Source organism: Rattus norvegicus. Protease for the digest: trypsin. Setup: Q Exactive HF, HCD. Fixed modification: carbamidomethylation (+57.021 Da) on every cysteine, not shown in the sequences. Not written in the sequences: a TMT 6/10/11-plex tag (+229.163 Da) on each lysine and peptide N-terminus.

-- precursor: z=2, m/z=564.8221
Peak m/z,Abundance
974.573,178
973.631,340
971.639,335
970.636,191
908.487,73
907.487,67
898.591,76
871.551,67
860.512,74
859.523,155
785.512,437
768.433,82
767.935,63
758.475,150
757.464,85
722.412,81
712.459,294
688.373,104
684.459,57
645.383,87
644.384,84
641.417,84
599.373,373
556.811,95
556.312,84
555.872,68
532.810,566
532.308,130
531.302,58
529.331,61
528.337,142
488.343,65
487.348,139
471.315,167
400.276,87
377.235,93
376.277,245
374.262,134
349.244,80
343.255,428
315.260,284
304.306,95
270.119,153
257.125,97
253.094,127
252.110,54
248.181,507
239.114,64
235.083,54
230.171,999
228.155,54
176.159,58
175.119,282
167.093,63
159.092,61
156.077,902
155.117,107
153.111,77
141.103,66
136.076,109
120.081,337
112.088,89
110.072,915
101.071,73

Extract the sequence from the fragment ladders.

Precursor record: m/z 564.8221 | charge 2+ | neutral mass 1127.630 Da.

Starting from a proton (1.007), the b series reads from the N-terminus:
b1 343.255: +342.248 = L/I with the terminal +229.16
b2 471.315: +128.060 = Q
b3 599.373: +128.058 = Q
b4 712.459: +113.086 = L/I
b5 859.523: +147.064 = F
The gap from the last b ion to the whole peptide (MH+, less water) is 251.10, which corresponds to a mass that would fit H + N

Reading, N- to C-terminus: LQQLF<251.10> (unresolved stretches are given as masses). L = Leu or Ile.

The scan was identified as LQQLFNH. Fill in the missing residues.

NH accounts for the 251.10 gap (calc. 251.102).
The whole peptide comes to 1127.629 Da, against 1127.630 measured.

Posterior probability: 99%
Peaks accounted for: 156.077 y1 +H, 270.119 y2 +N, 343.255 b1 +L, 471.315 b2 +Q, 599.373 b3 +Q, 712.459 b4 +L, 859.523 b5 +F, 252.110 y2-H2O, 253.094 y2-NH3, 257.125 y4-NH3++, 315.260 a1, 684.459 a4, 556.312 prec-NH3++, 101.071 imm. Q, 110.072 imm. H, 120.081 imm. F, 230.171 cleaved tag, 556.811 prec-NH3++ iso1